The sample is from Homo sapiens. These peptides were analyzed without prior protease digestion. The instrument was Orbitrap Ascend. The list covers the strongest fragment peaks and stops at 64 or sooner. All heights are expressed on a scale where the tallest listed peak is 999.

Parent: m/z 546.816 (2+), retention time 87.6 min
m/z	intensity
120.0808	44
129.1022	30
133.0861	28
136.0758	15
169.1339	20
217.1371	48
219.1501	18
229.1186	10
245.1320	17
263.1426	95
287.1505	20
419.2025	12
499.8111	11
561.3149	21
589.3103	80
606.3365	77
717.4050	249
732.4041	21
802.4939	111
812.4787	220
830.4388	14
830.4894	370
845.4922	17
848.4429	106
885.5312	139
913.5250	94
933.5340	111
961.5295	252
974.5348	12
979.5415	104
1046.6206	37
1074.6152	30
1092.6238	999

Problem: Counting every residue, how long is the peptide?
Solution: The peptide is 9 residues long.

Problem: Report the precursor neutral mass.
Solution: 1091.617 Da, obtained as 2 × (m/z − 1.00728).

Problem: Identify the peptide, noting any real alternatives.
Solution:
1. FRDGLKLML: confident, 99%

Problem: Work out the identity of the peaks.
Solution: 1092.6238 = p; 830.4894 = b7; 961.5295 = b8; 717.4050 = b6; 812.4787 = b7-H2O; 933.5340 = a8; 802.4939 = a7; 263.1426 = y2; 589.3103 = b5; 120.0808 = imm. F; 561.3149 = a5; 287.1505 = b2-NH3; 245.1320 = y2-H2O; 419.2025 = b3

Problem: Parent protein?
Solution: Alpha-actinin-1 (ACTN1, P12814), residues 59 to 67 (shared; other genes: 1).

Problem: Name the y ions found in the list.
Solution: y2.

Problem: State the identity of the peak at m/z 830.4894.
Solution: m/z 830.4894 = b7; the first 7 residues (FRDGLKL), charge 1+.

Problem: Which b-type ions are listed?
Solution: b3, b5, b6, b7 and b8.